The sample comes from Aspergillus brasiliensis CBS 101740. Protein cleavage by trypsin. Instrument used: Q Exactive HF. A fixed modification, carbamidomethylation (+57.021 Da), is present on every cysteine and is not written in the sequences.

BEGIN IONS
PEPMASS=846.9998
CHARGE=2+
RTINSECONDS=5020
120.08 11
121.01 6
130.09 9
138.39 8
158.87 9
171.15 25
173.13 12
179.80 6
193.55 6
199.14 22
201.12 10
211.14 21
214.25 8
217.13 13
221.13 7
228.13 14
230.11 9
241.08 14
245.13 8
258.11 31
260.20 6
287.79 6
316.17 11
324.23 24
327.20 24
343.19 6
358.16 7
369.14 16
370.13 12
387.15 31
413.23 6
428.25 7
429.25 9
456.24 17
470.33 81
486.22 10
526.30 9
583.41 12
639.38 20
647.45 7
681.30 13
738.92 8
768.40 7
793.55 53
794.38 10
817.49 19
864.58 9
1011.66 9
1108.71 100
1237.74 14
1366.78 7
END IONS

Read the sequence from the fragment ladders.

The precursor at m/z 846.9998 with charge 2+ has a neutral mass of 1691.985 Da.

For the y series, read from the C-terminus and start from water plus a proton (19.018):
y2 260.20: +241.18 = a gap that could be K + L/I
y4 470.33: +210.13 = a gap that could be L/I + P
y5 583.41: +113.08 = L/I
y7 793.55: +210.14 = a gap that could be L/I + P
y8 864.58: +71.03 = A
y9 1011.66: +147.08 = F
y10 1108.71: +97.05 = P
y11 1237.74: +129.03 = E
y12 1366.78: +129.04 = E
Delta (MH+ - last y): 326.21 = a gap of unknown composition

b series, reading in from the N-terminus, initial value a proton (1.007):
b2 199.14: +198.13 = maybe V + V
b3 327.20: +128.06 = Q
b4 456.24: +129.04 = E

Reading, N- to C-terminus: <198.13>QEEPFA<210.14>L<210.13><241.18> (unresolved stretches are given as masses). L stands for leucine or isoleucine, which have the same mass.

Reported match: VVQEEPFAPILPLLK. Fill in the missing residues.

The gap of 198.13 is VV, calculated 198.137.
The gap of 210.14 is PI, calculated 210.137.
The gap of 210.13 is PL, calculated 210.137.
The gap of 241.18 is LK, calculated 241.179.
Peptide mass: 1691.986 Da (calculated).

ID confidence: secure, 99%
Peak assignments:
  120.08 imm F
  130.09 y1-NH3
  171.15 a2
  199.14 b2
  211.14 internal PI
  217.13 internal PF-CO
  228.13 internal VQ
  230.11 internal QE-CO
  245.13 internal PF
  258.11 internal QE
  260.20 y2
  316.17 internal PFA
  324.23 internal PIL
  327.20 b3
  369.14 internal QEE-H2O
  387.15 internal QEE
  428.25 a4
  456.24 b4
  470.33 y4
  486.22 internal VQEE
  526.30 internal PFAPI
  583.41 y5
  639.38 internal PFAPIL
  738.92 y13-H2O^2+
  793.55 y7
  864.58 y8
  1011.66 y9
  1108.71 y10
  1237.74 y11
  1366.78 y12